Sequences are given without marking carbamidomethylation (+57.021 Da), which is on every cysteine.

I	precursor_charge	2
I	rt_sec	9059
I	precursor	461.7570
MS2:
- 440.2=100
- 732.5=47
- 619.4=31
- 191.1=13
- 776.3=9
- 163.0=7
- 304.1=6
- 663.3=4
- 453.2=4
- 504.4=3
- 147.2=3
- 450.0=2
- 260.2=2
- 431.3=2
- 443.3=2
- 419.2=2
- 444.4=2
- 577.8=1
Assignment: [Carbamyl]-FLDMIIK, 85%
PTMs: carbamylation on the N-terminus; Theoretical neutral mass: 921.4994 Da; Error: +0.1 ppm; Backbone bonds with an ion: 5 of 6; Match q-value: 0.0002; Observed mass: 921.499 Da
What each peak is: y(1) at 147.2, a(1) at 163.0, b(1) at 191.1, y(2) at 260.2, b(2) at 304.1, b(3) at 419.2, y(4) at 504.4, y(5) at 619.4, b(5) at 663.3, y(6) at 732.5, b(6) at 776.3

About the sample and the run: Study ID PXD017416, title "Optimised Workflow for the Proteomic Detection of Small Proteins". Biological source: Bacillus subtilis subsp. subtilis str. 168. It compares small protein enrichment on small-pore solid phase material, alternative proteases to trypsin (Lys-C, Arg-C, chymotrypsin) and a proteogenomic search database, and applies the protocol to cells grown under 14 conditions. Sample details: strain: 168 trp+; material: cells; extract: Lys-C digest; method: LTQ Orbitrap Elite, CID. The protein sample was treated with trypsin for digestion. The spectra were recorded with CID fragmentation. Low-resolution MS/MS; allow 0.5 m/z on fragment masses.